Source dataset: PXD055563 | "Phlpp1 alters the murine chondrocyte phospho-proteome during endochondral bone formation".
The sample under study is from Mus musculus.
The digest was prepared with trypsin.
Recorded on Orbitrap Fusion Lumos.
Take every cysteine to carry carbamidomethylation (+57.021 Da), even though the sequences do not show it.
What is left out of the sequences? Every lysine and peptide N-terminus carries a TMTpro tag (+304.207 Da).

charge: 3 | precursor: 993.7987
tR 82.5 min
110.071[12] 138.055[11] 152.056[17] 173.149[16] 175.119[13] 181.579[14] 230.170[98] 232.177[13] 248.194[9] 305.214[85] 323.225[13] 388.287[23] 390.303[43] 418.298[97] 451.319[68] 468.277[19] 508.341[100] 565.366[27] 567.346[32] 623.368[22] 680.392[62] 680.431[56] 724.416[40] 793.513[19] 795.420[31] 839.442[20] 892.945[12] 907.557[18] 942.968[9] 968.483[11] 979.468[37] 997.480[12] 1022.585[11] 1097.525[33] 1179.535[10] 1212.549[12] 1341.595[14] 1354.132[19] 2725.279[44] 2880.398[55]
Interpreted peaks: whole tag 305.214; a1 390.303; b1 418.298; y1 451.319; y2 508.341; b2 565.366; y3 623.368; b3 680.392; y4 724.416; b4 795.420; y5 839.442; b10-H3PO4^2+ 892.945; y11-H2O^2+ 942.968; y6 968.483; b6-H3PO4 979.468; y7 1097.525; y8 1212.549; y9 1341.595
Proposed peptide: LFDDS[Phospho]DEKEDEEDTDGK
Estimated confidence: 99%
Lower-ranked matches: none
Monoisotopic mass: 2978.3739 Da | Intensity explained: 58% | Source protein: 17S U2 SnRNP complex component HTATSF1 (Htatsf1, Q8BGC0) | Location: 675-691 | Measured neutral mass: 2978.374 Da | Order not shown by the fragments: S5-K8